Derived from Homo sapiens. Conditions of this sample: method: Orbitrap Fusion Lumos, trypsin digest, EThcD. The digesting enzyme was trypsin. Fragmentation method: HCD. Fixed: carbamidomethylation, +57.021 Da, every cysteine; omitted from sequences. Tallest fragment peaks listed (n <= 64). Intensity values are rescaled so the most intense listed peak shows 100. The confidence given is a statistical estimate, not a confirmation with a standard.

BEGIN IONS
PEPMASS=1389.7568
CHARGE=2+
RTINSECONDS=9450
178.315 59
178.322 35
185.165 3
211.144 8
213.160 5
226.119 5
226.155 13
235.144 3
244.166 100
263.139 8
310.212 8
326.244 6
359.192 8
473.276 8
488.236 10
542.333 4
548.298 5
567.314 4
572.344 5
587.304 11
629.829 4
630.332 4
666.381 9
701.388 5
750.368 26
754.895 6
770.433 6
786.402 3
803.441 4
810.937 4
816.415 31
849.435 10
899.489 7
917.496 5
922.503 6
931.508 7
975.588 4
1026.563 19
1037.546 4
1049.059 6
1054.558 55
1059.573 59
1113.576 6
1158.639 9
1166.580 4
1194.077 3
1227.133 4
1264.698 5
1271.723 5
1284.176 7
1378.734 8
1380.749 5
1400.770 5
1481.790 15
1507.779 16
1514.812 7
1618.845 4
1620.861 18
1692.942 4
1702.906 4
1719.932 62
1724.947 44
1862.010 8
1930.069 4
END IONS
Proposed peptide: IVLLDESFHPLNELVPLVYVEDPK (prob. 0.99)
Calculated mass: 2777.4891 Da; Error: +3.6 ppm; Matched intensity: 74%; Cleavages seen: 16 of 23; Protein match: Alpha-2-macroglobulin (A2M, Q7SIH1); Observed mass: 2777.499 Da; Order not fixed by the main ion series: I1-V2, L4-S7, P10-L11, P16-L17, P23-K24
Peak assignments:
244.17	y2+
359.19	y3+
488.24	y4+
587.30	y5+
750.37	y6+
849.44	y7+
1059.57	y9+
1158.64	y10+
1271.72	y11+
1400.77	y12+
1514.81	y13+
1724.95	y15+
1862.01	y16+
931.51	y16++
1227.13	y21++
213.16	b2+
326.24	b3+
770.43	b7+
917.50	b8+
1054.56	b9+
1264.70	b11+
1378.73	b12+
1507.78	b13+
1620.86	b14+
810.94	b14++
1719.93	b15+
1930.07	b17+
226.16	y2-H2O+
922.50	y16-H2O++
899.49	b8-H2O+
1702.91	b15-NH3+
185.17	a2+
1026.56	a9+
1380.75	precursor-H2O++
211.14	int PL
235.14	int VY-CO
263.14	int VY
310.21	int LVP
473.28	int PLVY
567.31	int PLNEL
572.34	int PLVYV
666.38	int PLNELV
701.39	int PLVYVE